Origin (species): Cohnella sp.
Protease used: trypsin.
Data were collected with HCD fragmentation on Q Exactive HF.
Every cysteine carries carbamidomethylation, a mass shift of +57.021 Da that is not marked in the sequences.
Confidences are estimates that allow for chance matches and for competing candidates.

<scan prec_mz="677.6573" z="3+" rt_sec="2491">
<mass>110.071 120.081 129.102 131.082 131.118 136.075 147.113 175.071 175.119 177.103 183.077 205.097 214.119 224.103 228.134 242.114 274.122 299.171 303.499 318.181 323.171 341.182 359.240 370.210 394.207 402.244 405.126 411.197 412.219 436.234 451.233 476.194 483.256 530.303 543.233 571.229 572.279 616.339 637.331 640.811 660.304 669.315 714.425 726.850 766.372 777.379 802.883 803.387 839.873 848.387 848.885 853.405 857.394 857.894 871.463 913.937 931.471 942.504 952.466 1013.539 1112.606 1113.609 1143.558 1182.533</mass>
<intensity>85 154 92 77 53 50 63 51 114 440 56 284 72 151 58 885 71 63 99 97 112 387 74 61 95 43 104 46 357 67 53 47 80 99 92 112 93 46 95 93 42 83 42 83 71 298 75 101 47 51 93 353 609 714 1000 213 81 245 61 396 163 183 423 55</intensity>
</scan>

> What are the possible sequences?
{"GFICTTAHPDGCAIQVQR": "99%"}

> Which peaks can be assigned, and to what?
175.119: y(1) +R
402.244: y(3) +VQ
530.303: y(4) +Q
714.425: y(6) +AI
931.471: y(8) +GC
1143.558: y(10) +PD
572.279: y(10)²⁺
640.811: y(11)²⁺ +H
726.850: y(13)²⁺ +TA
777.379: y(14)²⁺ +T
857.394: y(15)²⁺ +C
913.937: y(16)²⁺ +I
205.097: b(2) +GF
318.181: b(3) +I
848.387: y(15)-H2O²⁺
848.885: y(15)-NH3²⁺
177.103: a(2)
411.197: internal-TTAH
110.071: imm. H
120.081: imm. F
857.894: y(15)²⁺ 13C

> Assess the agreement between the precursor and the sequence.
theoretical_mz=677.6560; error=+1.9 ppm.

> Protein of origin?
Trans-2-enoyl-CoA reductase [NADH] (fabV, A0ABT6TKM9, Cohnella hashimotonis), residues 9 to 26.

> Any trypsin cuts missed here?
No missed cleavages.